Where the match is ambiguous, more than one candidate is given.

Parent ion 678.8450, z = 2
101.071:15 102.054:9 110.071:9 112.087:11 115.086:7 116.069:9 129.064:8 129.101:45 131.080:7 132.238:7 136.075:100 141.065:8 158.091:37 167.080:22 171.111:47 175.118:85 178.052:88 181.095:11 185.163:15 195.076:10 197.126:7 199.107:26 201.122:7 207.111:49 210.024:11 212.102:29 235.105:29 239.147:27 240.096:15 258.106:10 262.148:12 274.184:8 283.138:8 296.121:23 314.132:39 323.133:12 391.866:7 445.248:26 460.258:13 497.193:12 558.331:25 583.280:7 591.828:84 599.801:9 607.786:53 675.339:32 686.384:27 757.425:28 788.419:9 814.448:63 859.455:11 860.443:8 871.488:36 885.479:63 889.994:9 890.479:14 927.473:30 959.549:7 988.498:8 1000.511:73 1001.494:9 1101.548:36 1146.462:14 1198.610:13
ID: SAPTDAGAQLGNVR
Probability correct: 99%
PTMs: none; Molecular formula: C55H93N19O21; Calculated mass: 1355.6793 Da; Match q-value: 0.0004; Organism: Streptomyces coelicolor
Marked peaks:
101.071	immonium Q
112.087	immonium R-NH3
131.080	a2
141.065	b2-H2O
158.091	y1-NH3
175.118	y1
274.184	y2
296.121	PTD-H2O internal
314.132	PTD internal
445.248	y4
558.331	y5
599.801	y12 2+
686.384	y6
757.425	y7
814.448	y8
885.479	y9
1000.511	y10
1101.548	y11
1198.610	y12

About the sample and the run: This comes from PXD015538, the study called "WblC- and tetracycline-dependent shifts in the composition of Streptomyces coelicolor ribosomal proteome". The sample was taken from Streptomyces coelicolor A3(2). Recorded for this sample: strain: A3(2); material: 70S ribosome fraction; genotype: wblC deletion mutant; treatment: tetracycline; dose: 0.25 µg/ml; time: 2 h. Proteins were cut into peptides with trypsin. Mass spectrometer: Q Exactive. Fragmentation method: HCD.